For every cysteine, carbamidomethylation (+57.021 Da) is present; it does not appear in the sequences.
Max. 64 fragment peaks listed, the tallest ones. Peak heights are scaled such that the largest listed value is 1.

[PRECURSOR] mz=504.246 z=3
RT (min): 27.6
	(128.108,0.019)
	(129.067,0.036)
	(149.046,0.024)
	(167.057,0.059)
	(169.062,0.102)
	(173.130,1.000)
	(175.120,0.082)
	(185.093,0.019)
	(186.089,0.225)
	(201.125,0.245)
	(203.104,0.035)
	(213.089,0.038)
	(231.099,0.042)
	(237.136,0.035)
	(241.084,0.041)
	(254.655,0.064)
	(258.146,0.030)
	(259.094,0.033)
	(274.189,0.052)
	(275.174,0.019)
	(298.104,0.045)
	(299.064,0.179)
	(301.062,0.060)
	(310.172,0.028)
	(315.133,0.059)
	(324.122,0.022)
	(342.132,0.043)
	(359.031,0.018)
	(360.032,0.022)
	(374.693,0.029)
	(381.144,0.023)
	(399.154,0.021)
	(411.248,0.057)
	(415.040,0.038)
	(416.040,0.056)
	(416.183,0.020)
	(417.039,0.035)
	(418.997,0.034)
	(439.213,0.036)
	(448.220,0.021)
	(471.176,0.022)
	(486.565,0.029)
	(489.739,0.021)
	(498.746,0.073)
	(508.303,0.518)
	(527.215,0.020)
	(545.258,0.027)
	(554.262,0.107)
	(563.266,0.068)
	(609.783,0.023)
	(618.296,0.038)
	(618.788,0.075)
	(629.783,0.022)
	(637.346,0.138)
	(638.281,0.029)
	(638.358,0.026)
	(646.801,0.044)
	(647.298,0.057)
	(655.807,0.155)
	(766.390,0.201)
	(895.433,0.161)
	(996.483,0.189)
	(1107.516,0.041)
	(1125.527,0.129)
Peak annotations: y1 +R = 175.120; y2 +V = 274.189; y3 +H = 411.248; y4 +P = 508.303; y4^2+ = 254.655; y5 +E = 637.346; y6 +E = 766.390; y7 +E = 895.433; y7^2+ = 448.220; y8 +T = 996.483; y8^2+ = 498.746; y9 +E = 1125.527; y9^2+ = 563.266; y11^2+ +GQ = 655.807; b2 +SL = 201.125; b3 +G = 258.146; y5-18^2+ = 310.172; y6-18^2+ = 374.693; y7-18^2+ = 439.213; y8-18^2+ = 489.739; y9-18 = 1107.516; y9-18^2+ = 554.262; y10-18^2+ = 618.296; y10-17^2+ = 618.788; y11-18^2+ = 646.801; y11-17^2+ = 647.298; a2 = 173.130; int GQ = 186.089; int ET-28 = 203.104; int ET-18 = 213.089; int ET = 231.099; int HV = 237.136; int EE-18 = 241.084; int EE = 259.094; int GQE = 315.133; int GQET = 416.183
Ranking:
#1 SLGQETEEEPHVR - 0.99
Chemical formula: C62H99N19O25; Cleavages seen: 11 of 12; From protein: Solute carrier family 35 member F1 (SLC35F1, Q5T1Q4); Taxon: Homo sapiens; Neutral mass: 1509.716 Da; Residues whose order the peaks leave open: S1-L2

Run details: The specimen is from Homo sapiens. The spectra were recorded with HCD fragmentation.